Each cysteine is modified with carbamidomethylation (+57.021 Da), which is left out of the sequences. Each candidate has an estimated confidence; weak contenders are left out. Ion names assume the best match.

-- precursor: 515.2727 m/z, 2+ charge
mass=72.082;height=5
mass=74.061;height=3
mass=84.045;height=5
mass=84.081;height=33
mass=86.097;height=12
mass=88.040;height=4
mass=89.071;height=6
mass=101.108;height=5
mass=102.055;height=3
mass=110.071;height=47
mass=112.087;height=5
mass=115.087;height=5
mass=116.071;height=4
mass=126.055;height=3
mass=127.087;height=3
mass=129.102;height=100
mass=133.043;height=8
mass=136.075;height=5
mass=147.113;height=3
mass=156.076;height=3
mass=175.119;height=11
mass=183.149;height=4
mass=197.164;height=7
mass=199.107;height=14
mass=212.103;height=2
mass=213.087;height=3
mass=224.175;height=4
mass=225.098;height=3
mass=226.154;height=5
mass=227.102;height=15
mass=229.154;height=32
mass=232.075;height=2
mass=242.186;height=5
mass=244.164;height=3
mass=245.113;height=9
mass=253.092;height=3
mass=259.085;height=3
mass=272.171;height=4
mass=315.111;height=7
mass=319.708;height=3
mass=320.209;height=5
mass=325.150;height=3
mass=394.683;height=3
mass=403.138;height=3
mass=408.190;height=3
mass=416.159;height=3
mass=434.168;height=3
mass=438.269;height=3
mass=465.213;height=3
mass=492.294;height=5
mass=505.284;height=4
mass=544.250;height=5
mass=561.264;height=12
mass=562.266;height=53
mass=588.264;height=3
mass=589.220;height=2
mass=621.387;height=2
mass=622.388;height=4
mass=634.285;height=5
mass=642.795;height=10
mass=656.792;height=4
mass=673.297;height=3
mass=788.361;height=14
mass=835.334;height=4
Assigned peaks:
147.11 → y1+ +K
408.19 → y3+ +CT
465.21 → y4+ +G
562.27 → y5+ +P
788.36 → y7+ +PE
394.68 → y7++
242.19 → b2+ +KI
129.10 → y1-H2O+
544.25 → y5-H2O+
673.30 → y6-H2O+
224.18 → b2-H2O+
101.11 → a1+
315.11 → internal PGC
416.16 → internal PGCT
74.06 → imm T
84.05 → imm E-H2O
84.08 → imm K-NH3
86.10 → imm L/I
102.06 → imm E
133.04 → imm C(cam)
Best candidate: KIPEPGCTK (confidence 99%)
Molecular formula: C44H76N12O14S
Theoretical neutral mass: 1028.5325 Da
Protein: Small proline-rich protein 3 (SPRR3, Q9UBC9)
Location: 52-60
Observed mass: 1028.531 Da
Stretches of unproven order: K1-I2, P3-E4, C7-T8

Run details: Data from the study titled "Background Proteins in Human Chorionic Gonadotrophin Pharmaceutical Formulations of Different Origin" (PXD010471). The sample comes from Homo sapiens. enzyme=trypsin. MS2 spectra: HCD, acquired on Q Exactive.